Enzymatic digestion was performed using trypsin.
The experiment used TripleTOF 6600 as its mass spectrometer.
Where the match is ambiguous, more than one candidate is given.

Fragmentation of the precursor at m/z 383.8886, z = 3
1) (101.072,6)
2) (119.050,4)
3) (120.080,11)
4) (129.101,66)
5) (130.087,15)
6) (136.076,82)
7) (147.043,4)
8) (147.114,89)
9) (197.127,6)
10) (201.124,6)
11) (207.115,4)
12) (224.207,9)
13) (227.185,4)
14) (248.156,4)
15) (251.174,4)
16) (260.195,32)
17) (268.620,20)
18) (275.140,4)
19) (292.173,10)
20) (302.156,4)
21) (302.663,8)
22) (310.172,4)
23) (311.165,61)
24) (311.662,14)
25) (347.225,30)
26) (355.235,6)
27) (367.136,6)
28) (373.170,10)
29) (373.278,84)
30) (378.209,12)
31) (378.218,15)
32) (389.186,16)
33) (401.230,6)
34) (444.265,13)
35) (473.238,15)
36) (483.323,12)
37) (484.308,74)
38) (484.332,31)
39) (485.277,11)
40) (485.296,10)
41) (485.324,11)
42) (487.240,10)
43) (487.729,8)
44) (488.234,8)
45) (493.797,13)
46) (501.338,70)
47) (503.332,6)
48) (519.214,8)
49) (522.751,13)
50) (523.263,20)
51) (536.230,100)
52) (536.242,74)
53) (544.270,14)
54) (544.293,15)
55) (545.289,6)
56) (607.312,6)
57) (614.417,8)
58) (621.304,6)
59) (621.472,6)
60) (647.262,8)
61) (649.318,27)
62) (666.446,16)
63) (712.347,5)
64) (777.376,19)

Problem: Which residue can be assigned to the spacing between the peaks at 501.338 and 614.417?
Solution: The match is leucine or isoleucine (L/I): gap 113.079, residue mass 113.084.

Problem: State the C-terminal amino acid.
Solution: Lysine, K.

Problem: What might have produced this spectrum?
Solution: YKEDIQLLK (0.99)

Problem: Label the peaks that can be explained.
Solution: 536.230 -> b4 | 147.114 -> y1 | 373.278 -> y3 | 136.076 -> Y immonium | 484.308 -> y4-NH3 | 501.338 -> y4 | 129.101 -> y1-H2O | 260.195 -> y2 | 649.318 -> b5 | 268.620 -> b4++ | 777.376 -> b6 | 389.186 -> b6++ | 130.087 -> y1-NH3 | 493.797 -> y8++ | 378.209 -> precursor-NH3+++ | 483.323 -> y4-H2O | 485.277 -> y8-NH3++ | 373.170 -> int KED | 292.173 -> b2 | 519.214 -> b4-NH3 | 614.417 -> y5 | 101.072 -> Q immonium | 355.235 -> int IQL | 251.174 -> y4++ | 275.140 -> b2-NH3

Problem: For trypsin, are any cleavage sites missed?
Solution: The sequence shows 1: after K2.

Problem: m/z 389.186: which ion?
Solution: The identity of the m/z 389.186 peak is b6++: the first 6 residues (YKEDIQ), charge 2+.

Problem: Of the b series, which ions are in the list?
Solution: b2, b4, b5 and b6.